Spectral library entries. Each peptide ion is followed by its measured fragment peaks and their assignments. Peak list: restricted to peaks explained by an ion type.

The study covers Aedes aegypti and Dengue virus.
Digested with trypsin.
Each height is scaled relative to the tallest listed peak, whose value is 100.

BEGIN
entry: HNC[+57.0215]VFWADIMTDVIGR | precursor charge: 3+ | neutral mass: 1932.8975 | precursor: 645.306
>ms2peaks
133.04: 3% Imm-C(cam) / 159.09: 73% Imm-W / 175.12: 22% y1 /
187.07: 3% int AD / 201.12: 17% int DI-CO / 217.08: 3% int TD /
229.12: 7% int DI / 232.14: 20% y2 / 252.11: 19% b2 /
275.08: 4% int NC[+57.0215] / 316.15: 8% int TDV / 328.20: 7% y3-NH3 /
334.15: 8% int FW / 345.22: 21% y3 / 348.12: 9% int MTD /
373.15: 14% int WAD / 374.15: 8% int NC[+57.0215]V / 394.13: 3% b3-H2O /
412.14: 17% b3 / 422.68: 7% b6++ / 444.29: 56% y4 /
447.19: 3% int MTDV / 483.21: 9% a4 / 511.21: 44% b4 /
559.32: 39% y5 / 630.28: 10% a5 / 658.27: 87% b5 /
660.36: 100% y6 / 773.39: 14% y7-H2O / 786.34: 10% b13-H2O++ /
791.40: 99% y7 / 816.35: 10% a6 / 844.35: 21% b6 /
886.48: 3% y8-H2O / 904.49: 20% y8 / 915.40: 12% b7 /
1019.51: 28% y9 / 1030.41: 74% b8 / 1090.55: 12% y10 /
1143.49: 10% b9
END
Posterior probability: 99%

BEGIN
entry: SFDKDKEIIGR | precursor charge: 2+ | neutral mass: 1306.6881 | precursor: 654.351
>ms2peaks
120.08: 21% Imm-F / 143.12: 4% int IG-CO / 158.09: 6% y1-NH3 /
171.11: 4% int IG / 175.12: 40% y1 / 207.11: 100% a2 /
232.14: 32% y2 / 235.11: 27% b2 / 244.13: 37% int DK /
263.10: 5% int FD / 345.22: 23% y3 / 350.14: 13% b3 /
458.31: 36% y4 / 478.23: 5% b4 / 479.79: 37% y8++ /
487.25: 4% int DKDK / 528.79: 5% y9-NH3++ / 537.30: 32% y9++ /
575.25: 5% b5-H2O / 587.35: 52% y5 / 593.25: 27% b5 /
610.84: 14% y10++ / 645.35: 19% parent-H2O++ / 645.85: 21% parent-NH3++ /
715.45: 77% y6 / 830.47: 83% y7 / 850.40: 5% b7 /
958.57: 18% y8 / 1073.60: 44% y9
END
Posterior probability: 99%

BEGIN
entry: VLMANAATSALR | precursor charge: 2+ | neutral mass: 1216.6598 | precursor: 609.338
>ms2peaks
86.10: 75% Imm-L/I / 87.06: 5% Imm-N / 104.05: 28% Imm-M /
158.09: 7% y1-NH3 / 175.09: 11% int MA-CO / 175.12: 32% y1 /
185.16: 100% a2 / 186.09: 8% int AN / 203.08: 11% int MA /
213.16: 94% b2 / 217.14: 10% int LM-CO / 245.13: 10% int LM /
257.12: 6% int ANA / 271.18: 4% y2-NH3 / 317.13: 11% int MAN /
344.20: 13% b3 / 359.24: 5% y3 / 415.24: 4% b4 /
446.27: 12% y4 / 512.25: 6% b5-NH3 / 547.32: 33% y5 /
600.35: 5% y6-H2O / 618.36: 60% y6 / 689.39: 40% y7 /
786.41: 7% y8-NH3 / 803.43: 76% y8 / 857.45: 8% y9-NH3 /
874.47: 88% y9 / 988.49: 7% y10-NH3 / 1005.51: 93% y10 /
1118.60: 7% y11
END
Posterior probability: 99%

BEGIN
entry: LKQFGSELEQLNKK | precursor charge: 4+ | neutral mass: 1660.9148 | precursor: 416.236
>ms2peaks
120.08: 93% Imm-F / 129.10: 100% y1-H2O / 130.09: 24% y1-NH3 /
147.11: 35% y1 / 275.21: 6% y2 / 389.25: 9% y3 /
436.76: 6% y7++ / 502.34: 7% y4 / 517.32: 14% b4 /
536.29: 5% y9-NH3++ / 613.37: 7% y5-NH3 / 630.39: 8% y5 /
759.43: 11% y6 / 872.51: 6% y7
END
Posterior probability: 99%

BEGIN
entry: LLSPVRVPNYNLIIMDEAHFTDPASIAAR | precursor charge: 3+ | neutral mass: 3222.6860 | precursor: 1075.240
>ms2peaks
227.17: 4% b2 / 285.13: 4% int HF / 314.21: 3% b3 /
317.19: 4% y3 / 501.21: 4% int HFTD / 593.30: 14% y11++ /
627.35: 11% b11++ / 628.82: 3% y12++ / 666.43: 2% b6 /
683.89: 13% b12++ / 685.40: 100% y7 / 693.34: 3% y13++ /
740.43: 7% b13++ / 765.49: 3% b7 / 800.43: 7% y8 /
901.47: 31% y9 / 1048.54: 35% y10 / 1069.57: 4% parent-NH3+++ /
1185.59: 17% y11 / 1212.63: 2% b21++ / 1253.70: 9% b11 /
1256.63: 9% y12 / 1270.15: 11% b22++ / 1270.65: 20% y23-H2O++ /
1366.78: 14% b12 / 1385.69: 3% y13 / 1451.88: 3% a13 /
1479.86: 11% b13 / 1500.72: 10% y14 / 1592.97: 4% b14 /
1631.74: 9% y15 / 1744.83: 7% y16 / 1839.01: 4% b16 /
1968.06: 3% b17 / 2039.11: 11% b18
END
Posterior probability: 99%